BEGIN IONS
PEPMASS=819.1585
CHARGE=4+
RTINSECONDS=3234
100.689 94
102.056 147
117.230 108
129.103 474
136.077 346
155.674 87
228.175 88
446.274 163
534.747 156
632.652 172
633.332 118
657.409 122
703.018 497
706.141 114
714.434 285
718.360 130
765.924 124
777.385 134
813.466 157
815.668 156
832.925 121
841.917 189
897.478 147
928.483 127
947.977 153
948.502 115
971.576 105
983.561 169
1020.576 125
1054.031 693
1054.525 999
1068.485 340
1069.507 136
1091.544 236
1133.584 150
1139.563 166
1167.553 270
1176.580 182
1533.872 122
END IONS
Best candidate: EASNRFYEAVPDLVEHYMQEYQKLTGR
Confidence in the match: tentative, 60%
Measured neutral mass: 3272.605 Da
Matched peaks:
446.274	y4
777.385	y12++
841.917	y13++
947.977	y15++
1054.031	y17++
703.018	y17+++
1068.485	b9
534.747	b9++
1167.553	b10
102.056	a1
1139.563	a10
136.077	imm. Y
1054.525	y17++ isotope

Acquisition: The specimen is from Acididesulfobacillus acetoxydans. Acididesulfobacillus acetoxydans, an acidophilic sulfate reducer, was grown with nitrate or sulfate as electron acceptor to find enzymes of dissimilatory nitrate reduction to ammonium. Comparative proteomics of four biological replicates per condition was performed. Recorded for this sample: strain: DSM 29876; material: cells; medium: anoxic basal medium with glycerol and yeast extract; time: mid-exponential phase; treatment: sulfate as electron acceptor (20 mM sulfate). Protein digestion was performed with trypsin. Spectra from Orbitrap Exploris 480, fragmentation method HCD.